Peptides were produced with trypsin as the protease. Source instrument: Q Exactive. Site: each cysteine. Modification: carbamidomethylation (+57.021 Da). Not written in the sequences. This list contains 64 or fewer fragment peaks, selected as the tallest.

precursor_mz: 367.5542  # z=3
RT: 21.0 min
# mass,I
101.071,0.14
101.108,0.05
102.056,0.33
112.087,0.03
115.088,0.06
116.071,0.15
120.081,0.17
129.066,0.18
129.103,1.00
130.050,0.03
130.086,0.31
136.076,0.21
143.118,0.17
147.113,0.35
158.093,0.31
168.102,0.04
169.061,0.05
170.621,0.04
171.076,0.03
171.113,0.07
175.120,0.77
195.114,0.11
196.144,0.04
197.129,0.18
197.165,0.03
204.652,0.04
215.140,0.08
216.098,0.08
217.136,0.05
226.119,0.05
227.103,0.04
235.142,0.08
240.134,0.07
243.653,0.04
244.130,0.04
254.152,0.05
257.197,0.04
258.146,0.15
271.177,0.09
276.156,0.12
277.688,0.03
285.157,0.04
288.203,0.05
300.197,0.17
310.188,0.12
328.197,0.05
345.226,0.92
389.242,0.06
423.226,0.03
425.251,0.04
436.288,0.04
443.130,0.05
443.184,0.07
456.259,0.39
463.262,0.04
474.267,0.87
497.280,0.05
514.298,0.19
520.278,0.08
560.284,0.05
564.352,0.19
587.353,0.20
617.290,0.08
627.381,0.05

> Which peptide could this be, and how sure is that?
KKGAELEGLR
Assignment confidence: 99%
Other contenders: n/a

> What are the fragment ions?
175.120 [y1], 288.203 [y2], 345.226 [y3], 474.267 [y4], 587.353 [y5], 257.197 [b2], 129.103 [b2(2+)], 514.298 [b5], 627.381 [b6], 158.093 [y1-NH3], 271.177 [y2-NH3], 328.197 [y3-NH3], 456.259 [y4-H2O], 497.280 [b5-NH3], 101.108 [a1], 101.071 [internal GA-CO], 129.066 [internal GA], 143.118 [internal GL-CO], 171.113 [internal GL], 102.056 [immonium E], 112.087 [immonium R-NH3]